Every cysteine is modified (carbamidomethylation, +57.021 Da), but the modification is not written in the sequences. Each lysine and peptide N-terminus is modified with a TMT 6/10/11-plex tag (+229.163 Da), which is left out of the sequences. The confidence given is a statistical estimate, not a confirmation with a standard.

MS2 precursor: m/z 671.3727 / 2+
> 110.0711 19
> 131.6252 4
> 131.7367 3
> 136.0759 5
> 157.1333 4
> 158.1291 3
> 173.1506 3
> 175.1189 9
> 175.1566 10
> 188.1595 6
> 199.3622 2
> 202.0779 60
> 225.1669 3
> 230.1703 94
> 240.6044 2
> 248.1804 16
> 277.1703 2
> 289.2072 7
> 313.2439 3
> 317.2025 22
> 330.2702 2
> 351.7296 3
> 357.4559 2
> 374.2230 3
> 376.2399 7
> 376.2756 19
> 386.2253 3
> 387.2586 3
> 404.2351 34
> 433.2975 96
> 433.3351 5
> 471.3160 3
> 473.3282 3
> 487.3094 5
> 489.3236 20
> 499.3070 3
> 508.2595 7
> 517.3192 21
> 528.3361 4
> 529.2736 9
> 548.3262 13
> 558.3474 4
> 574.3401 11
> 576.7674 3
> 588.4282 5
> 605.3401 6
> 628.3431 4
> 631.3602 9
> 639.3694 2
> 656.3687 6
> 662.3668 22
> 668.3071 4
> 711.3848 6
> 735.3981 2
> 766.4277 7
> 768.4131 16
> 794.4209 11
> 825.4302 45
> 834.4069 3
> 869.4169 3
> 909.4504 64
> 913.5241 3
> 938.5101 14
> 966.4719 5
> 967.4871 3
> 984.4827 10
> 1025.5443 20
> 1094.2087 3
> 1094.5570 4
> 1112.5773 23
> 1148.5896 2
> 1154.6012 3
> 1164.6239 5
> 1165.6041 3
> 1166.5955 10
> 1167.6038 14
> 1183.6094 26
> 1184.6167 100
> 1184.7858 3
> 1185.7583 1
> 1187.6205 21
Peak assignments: 376.28: y1 +K | 433.30: y2 +G | 548.33: y3 +D | 711.38: y4 +Y | 768.41: y5 +G | 825.43: y6 +G | 938.51: y7 +I | 1025.54: y8 +S | 317.20: b1 +S | 404.24: b2 +S | 517.32: b3 +I | 574.34: b4 +G | 631.36: b5 +G | 794.42: b6 +Y | 909.45: b7 +D | 966.47: b8 +G | 386.23: b2-H2O | 499.31: b3-H2O | 289.21: a1 | 376.24: a2 | 489.32: a3 | 766.43: a6 | 662.37: parent-H2O²⁺ | 136.08: imm Y | 230.17: whole tag
Peptide: SSIGGYDGK (prob. 99%)
Elemental formula: C53[13C]8H98N12[15N]2O19
Theoretical neutral mass: 1340.7342 Da
Bond coverage: 8 of 8
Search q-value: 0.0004
Precursor neutral mass: 1340.731 Da
Order not shown by the fragments: none

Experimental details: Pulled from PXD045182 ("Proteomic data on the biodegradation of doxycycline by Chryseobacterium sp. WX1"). The origin of the sample is Chryseobacterium sp. P567. The sample: strain: WX1; material: cells; time: 24 h; medium: doxycycline degradation medium. Proteins were cut into peptides with trypsin. Note that the data were acquired on Orbitrap Exploris 480 with HCD fragmentation.